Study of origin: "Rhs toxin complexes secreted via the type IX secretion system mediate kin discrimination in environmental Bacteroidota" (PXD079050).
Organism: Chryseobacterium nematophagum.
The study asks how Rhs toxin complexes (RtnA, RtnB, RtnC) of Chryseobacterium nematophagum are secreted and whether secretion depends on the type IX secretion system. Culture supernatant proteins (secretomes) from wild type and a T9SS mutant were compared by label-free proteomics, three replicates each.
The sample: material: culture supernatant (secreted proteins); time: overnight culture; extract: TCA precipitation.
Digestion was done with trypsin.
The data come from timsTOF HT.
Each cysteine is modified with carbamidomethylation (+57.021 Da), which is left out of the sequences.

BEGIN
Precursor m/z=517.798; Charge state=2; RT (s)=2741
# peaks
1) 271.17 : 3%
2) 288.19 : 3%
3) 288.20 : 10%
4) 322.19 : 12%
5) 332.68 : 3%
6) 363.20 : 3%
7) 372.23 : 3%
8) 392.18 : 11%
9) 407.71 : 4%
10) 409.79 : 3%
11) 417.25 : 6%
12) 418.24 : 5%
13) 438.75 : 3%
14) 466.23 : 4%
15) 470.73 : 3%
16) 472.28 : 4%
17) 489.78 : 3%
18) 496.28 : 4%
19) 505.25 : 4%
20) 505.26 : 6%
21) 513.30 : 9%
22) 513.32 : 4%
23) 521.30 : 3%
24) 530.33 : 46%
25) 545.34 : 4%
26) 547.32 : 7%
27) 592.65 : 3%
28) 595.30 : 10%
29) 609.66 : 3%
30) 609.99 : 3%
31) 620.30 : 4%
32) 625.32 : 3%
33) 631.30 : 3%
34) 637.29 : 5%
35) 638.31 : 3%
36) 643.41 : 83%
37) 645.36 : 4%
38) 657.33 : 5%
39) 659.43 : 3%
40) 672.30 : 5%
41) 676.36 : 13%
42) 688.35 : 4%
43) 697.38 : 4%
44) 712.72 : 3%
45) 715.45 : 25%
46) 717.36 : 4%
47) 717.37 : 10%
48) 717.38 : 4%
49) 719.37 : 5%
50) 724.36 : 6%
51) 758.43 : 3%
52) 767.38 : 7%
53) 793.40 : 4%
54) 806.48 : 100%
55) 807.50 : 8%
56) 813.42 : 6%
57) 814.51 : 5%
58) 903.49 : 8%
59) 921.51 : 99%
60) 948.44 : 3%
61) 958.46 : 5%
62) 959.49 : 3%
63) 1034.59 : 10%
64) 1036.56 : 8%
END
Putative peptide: IDYLLEIR
Conf.: 99%
PTMs: none | Molecular formula: C48H79N11O14 | Calculated monoisotopic mass: 1033.5808 Da | Share of listed intensity explained: 59% | Bond coverage: 6 of 7 | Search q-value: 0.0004
Explained peaks:
* 806.48 = y6
* 921.51 = y7
* 643.41 = y5
* 530.33 = y4
* 392.18 = b3
* 288.20 = y2
* 1034.59 = parent
* 513.30 = y4-NH3
* 903.49 = y7-H2O
* 505.26 = b4
* 417.25 = y3